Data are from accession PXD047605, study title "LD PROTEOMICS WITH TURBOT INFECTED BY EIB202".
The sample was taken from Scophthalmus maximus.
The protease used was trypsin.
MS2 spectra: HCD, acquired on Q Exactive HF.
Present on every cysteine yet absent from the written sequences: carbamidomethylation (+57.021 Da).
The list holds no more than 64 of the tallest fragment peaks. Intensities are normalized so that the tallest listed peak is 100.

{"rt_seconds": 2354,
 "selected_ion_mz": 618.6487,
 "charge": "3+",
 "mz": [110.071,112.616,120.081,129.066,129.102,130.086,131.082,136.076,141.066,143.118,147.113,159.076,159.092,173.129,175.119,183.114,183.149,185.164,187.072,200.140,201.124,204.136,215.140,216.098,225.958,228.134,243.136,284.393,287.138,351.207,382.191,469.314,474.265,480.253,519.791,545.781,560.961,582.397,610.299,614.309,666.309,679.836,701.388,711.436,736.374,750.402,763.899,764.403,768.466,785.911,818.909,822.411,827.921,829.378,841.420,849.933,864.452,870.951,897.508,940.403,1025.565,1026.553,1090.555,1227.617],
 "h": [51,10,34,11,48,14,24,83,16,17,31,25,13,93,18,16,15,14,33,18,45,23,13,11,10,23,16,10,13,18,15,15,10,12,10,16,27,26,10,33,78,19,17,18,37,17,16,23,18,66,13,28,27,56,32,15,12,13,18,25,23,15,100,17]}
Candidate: KLNLLEGEQYGEEFGK
Certainty: 99%
Not ruled out: nothing close
Modifications: none
Chemical formula: C83H128N20O28
Monoisotopic mass: 1852.9207 Da
Intensity explained: 34%
Backbone bonds with an ion: 11 of 15
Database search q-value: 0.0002
Observed mass: 1852.924 Da
Order not fixed by the main ion series: K1-L4, G11-E12
Fragment ions: 147.11 [y1], 204.14 [y2], 351.21 [y3], 480.25 [y4], 666.31 [y6], 829.38 [y7], 469.31 [b4], 582.40 [b5], 711.44 [b6], 768.47 [b7], 897.51 [b8], 1025.57 [b9], 129.10 [y1-H2O], 130.09 [y1-NH3], 940.40 [y8-NH3], 1227.62 [b11-H2O], 120.08 [imm(F)], 136.08 [imm(Y)]